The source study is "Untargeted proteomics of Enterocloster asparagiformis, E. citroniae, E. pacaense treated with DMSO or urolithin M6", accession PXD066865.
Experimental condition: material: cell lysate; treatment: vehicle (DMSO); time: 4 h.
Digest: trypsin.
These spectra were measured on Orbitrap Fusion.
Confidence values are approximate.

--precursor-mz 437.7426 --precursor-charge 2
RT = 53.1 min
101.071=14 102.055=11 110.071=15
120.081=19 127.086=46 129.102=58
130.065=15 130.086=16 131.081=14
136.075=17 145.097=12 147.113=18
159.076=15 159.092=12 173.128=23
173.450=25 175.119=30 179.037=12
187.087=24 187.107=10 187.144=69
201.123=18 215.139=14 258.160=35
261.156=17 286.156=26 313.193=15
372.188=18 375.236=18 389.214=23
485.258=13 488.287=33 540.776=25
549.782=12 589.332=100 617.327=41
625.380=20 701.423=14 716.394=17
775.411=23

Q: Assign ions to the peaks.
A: 101.07 -> Imm-Q, 129.10 -> y1-H2O, 130.09 -> y1-NH3, 147.11 -> y1, 159.09 -> Imm-W, 187.11 -> y2-NH3, 258.16 -> a2, 261.16 -> y3, 286.16 -> b2, 372.19 -> y4-NH3, 389.21 -> y4, 488.29 -> y5, 589.33 -> y6, 775.41 -> y7

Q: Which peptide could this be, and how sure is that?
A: VWTVQGGK, 0.99

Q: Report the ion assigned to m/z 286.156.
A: Assignment for m/z 286.156: b2, i.e. the first 2 residues (VW), charge 1+.

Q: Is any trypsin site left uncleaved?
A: It has none.

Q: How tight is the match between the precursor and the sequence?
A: Error -0.2 ppm vs. calculated m/z 437.7427.